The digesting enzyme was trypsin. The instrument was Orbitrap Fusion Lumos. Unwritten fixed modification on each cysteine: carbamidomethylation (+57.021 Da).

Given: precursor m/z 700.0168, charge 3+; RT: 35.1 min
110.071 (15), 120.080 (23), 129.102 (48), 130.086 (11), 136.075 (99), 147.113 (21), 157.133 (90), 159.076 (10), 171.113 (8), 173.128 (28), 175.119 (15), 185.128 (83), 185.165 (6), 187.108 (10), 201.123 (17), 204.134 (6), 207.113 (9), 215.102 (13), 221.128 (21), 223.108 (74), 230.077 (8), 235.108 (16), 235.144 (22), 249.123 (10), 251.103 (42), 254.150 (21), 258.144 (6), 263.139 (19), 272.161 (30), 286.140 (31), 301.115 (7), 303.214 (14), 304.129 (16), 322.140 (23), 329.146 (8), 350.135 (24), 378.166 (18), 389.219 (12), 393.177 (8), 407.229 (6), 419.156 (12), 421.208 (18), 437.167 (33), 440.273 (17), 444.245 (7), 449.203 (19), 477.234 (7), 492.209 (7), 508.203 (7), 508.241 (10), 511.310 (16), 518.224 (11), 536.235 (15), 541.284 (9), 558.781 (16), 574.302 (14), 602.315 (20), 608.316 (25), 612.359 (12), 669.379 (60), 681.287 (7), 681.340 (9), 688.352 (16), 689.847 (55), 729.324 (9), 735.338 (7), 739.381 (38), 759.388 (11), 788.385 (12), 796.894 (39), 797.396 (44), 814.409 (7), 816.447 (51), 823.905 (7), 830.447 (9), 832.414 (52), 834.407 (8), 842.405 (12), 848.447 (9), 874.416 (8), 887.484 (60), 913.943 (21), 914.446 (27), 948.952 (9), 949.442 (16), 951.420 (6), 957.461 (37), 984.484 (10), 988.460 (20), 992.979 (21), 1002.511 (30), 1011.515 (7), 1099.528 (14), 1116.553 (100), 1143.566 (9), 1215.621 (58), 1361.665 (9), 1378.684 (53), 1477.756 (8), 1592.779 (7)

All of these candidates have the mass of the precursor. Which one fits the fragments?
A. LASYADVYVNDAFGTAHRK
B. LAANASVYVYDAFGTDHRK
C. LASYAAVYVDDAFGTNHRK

Answer: A (LASYADVYVNDAFGTAHRK).

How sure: 0.99
Annotated peaks: Imm-H 110.071, Imm-F 120.080, y1-H2O 129.102, y1-NH3 130.086, Imm-Y 136.075, y1 147.113, a2 157.133, AS internal 159.076, b2 185.128, DV-CO internal 187.108, YA-CO internal 207.113, DV internal 215.102, SY-CO internal 223.108, ND internal 230.077, YA internal 235.108, VY-CO internal 235.144, SY internal 251.103, b3-H2O 254.150, VY internal 263.139, b3 272.161, ADV internal 286.140, NDA internal 301.115, y2 303.214, ASY-H2O internal 304.129, ASY internal 322.140, VND internal 329.146, YAD internal 350.135, DVY internal 378.166, ASYA internal 393.177, SYAD internal 437.167, y3 440.273, y8(2+) 444.245, YADV internal 449.203, DVYV internal 477.234, YVND internal 492.209, y4 511.310, y10(2+) 558.781, y11(2+) 608.316, y5 612.359, y6 669.379, y12-NH3(2+) 681.340, y12(2+) 689.847, y13(2+) 739.381, y14-NH3(2+) 788.385, y14(2+) 796.894, y14(2+) isotope 797.396, y7 816.447, y15-NH3(2+) 823.905, y15(2+) 832.414, y8 887.484, y16(2+) 913.943, y16(2+) isotope 914.446, y17-NH3(2+) 948.952, y17(2+) 957.461, y18(2+) 992.979, y9 1002.511, y10-NH3 1099.528, y10 1116.553, y11 1215.621, y12-NH3 1361.665, y12 1378.684, y13 1477.756, y14 1592.779